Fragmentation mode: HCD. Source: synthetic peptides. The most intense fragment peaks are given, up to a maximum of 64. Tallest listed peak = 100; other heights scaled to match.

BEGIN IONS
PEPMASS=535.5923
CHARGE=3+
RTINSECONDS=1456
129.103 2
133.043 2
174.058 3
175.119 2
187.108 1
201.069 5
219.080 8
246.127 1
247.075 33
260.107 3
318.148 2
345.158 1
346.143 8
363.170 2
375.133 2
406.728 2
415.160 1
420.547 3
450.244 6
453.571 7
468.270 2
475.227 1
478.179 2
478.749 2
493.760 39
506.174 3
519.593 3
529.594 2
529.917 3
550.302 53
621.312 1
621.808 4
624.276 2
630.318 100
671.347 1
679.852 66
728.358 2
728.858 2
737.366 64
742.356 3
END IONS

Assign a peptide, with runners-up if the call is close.
MDVC(+57.02)LSSAQQPGRR (99%)

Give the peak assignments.
133.04 -> imm. C(cam), 175.12 -> y1, 219.08 -> a2, 247.08 -> b2, 260.11 -> internal VC(+57.02), 318.15 -> a3, 346.14 -> b3, 375.13 -> internal DVC(+57.02), 406.73 -> y7²⁺, 420.55 -> y11³⁺, 450.24 -> y8²⁺, 453.57 -> y12³⁺, 468.27 -> y4-NH3, 478.18 -> a4, 493.76 -> y9²⁺, 506.17 -> b4, 529.59 -> p-H2O³⁺, 529.92 -> p-NH3³⁺, 550.30 -> y10²⁺, 621.31 -> y11-H2O²⁺, 621.81 -> y11-NH3²⁺, 630.32 -> y11²⁺, 679.85 -> y12²⁺, 728.36 -> y13-H2O²⁺, 728.86 -> y13-NH3²⁺, 737.37 -> y13²⁺